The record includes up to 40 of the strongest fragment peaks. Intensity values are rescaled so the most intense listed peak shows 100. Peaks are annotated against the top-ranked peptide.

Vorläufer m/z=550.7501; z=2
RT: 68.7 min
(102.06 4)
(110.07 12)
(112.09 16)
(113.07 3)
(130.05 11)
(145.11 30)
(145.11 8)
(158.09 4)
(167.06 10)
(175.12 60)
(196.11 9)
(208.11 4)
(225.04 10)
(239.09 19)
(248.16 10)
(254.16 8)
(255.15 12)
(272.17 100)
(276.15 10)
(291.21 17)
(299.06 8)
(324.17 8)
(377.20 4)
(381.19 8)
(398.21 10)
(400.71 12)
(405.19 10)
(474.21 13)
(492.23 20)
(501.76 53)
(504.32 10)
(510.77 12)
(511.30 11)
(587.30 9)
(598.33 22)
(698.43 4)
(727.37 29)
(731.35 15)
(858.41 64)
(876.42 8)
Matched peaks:
102.06  E immonium
112.09  R-NH3 immonium
145.11  tag ion
158.09  y1-NH3
175.12  y1
248.16  a1
254.16  y2-H2O
255.15  y2-NH3
272.17  y2
276.15  b1
377.20  a2
398.21  y4-H3PO4
405.19  b2
474.21  b3-H2O
492.23  b3
501.76  p-H3PO4²⁺
511.30  y5-H3PO4
587.30  b4-H2O
598.33  y6-H3PO4
727.37  y7-H3PO4
731.35  b6-H3PO4
Candidate sequences:
* (itraq4)-MESLGS(ph)PR [99%]
PTMs: an iTRAQ 4-plex tag on the N-terminus and phosphorylation on S6 | Elemental formula: C39[13C]3H74N12[15N]O17PS | Calculated monoisotopic mass: 1099.4855 Da | Mass error: +0.1 ppm | Bond coverage: 5 of 7 | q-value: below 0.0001 | Observed mass: 1099.486 Da

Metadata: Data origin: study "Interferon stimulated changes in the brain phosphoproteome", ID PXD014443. Sampled organism(s): Mus musculus. Sample conditions: material: primary astrocytes; extract: singly phosphorylated peptides; fraction: 2. Digestion enzyme: trypsin. Mass spectrometer: Q Exactive.